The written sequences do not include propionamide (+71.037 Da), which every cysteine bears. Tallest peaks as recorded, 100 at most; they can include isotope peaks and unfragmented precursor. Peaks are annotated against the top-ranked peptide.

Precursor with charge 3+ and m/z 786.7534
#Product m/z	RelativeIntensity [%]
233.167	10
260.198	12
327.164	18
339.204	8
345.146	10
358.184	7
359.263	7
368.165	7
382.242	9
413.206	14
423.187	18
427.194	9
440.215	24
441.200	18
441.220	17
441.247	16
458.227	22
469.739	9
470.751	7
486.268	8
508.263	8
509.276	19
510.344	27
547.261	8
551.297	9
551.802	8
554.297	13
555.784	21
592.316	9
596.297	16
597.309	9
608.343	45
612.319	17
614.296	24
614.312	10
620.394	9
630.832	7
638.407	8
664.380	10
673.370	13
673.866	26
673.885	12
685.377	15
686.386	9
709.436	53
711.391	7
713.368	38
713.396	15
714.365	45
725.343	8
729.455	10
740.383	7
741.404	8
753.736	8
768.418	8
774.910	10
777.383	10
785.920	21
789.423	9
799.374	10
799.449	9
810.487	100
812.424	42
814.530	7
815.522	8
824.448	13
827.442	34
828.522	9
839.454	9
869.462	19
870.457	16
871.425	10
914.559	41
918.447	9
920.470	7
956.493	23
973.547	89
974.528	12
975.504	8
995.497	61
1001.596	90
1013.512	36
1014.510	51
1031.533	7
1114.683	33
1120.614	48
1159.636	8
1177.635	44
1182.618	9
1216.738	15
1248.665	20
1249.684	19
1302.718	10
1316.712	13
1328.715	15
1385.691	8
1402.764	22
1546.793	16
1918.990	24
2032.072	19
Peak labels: y2 (260.198), b3 (327.164), internal-PQI (339.204), y4 (510.344), b5-H2O (596.297), internal-PQICV (612.319), b5 (614.296), y5 (638.407), y12++ (673.370), y6 (709.436), internal-PQICVV (711.391), b6 (713.368), y7 (810.487), b7 (812.424), b8 (869.462), b9 (956.493), y8 (973.547), b10-H2O (995.497), b10 (1013.512), y9 (1120.614), y10-H2O (1159.636), y10 (1177.635), y11 (1248.665), y12-NH3 (1328.715), b14 (1385.691), y13 (1402.764), y15 (1546.793), y18 (1918.990), y19 (2032.072)
Peptide matches:
- TPQICVVGSGPAGFYTAQHLLK [high, 95%]
Chemical formula: C107H168N28O30S; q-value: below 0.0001; Measured neutral mass: 2357.238 Da; Residues the ladder does not order: T1-Q3, H19-L20, L21-K22

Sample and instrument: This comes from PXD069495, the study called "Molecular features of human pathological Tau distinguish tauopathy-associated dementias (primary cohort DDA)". The biological source of the sample is Homo sapiens. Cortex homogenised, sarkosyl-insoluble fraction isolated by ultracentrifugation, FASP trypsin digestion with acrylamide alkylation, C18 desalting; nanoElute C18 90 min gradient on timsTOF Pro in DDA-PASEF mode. Sample conditions: material: cerebral cortex; clinical group: chronic traumatic encephalopathy; extract: sarkosyl-insoluble fraction. Enzyme used for proteolysis: trypsin. Instrument | timsTOF Pro.